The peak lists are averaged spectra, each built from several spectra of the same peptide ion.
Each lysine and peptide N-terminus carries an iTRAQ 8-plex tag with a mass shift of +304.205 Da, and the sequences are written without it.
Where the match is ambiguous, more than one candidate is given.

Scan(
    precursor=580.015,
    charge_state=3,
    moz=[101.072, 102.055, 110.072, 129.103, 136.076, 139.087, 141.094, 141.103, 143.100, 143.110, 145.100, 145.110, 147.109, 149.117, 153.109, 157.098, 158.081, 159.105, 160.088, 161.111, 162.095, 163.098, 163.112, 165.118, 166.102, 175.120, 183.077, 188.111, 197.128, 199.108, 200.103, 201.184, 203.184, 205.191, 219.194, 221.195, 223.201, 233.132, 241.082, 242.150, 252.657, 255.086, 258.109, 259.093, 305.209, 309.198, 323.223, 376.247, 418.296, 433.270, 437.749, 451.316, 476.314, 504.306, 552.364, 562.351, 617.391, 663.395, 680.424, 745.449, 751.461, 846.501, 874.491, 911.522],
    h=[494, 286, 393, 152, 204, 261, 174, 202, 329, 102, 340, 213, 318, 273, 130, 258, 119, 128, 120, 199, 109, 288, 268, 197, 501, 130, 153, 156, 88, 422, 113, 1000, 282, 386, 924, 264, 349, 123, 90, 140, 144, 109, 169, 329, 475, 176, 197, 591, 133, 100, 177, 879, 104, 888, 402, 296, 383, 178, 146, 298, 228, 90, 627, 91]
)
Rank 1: AQLQEIAQTK 0.99
Mods: only the fixed ones | Elemental formula: C62[13C]14H132N20[15N]2O23 | Intensity explained: 34% | Backbone bonds with an ion: 9 of 9 | Protein: Large ribosomal subunit protein uL11 (rplK, P0A7J7) | Protein positions: 104-113 | Taxon: Escherichia coli | Residues the ladder does not order: none
Interpreted peaks: 504.306 b2 | 451.316 y1 | 874.491 b5 | 376.247 b1 | 101.072 imm. Q | 305.209 intact tag | 552.364 y2 | 617.391 b3 | 745.449 b4 | 102.055 imm. E | 751.461 y4 | 663.395 y3-17 | 680.424 y3 | 476.314 a2 | 846.501 a5

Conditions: Organism(s): Escherichia coli. Fragmented using HCD.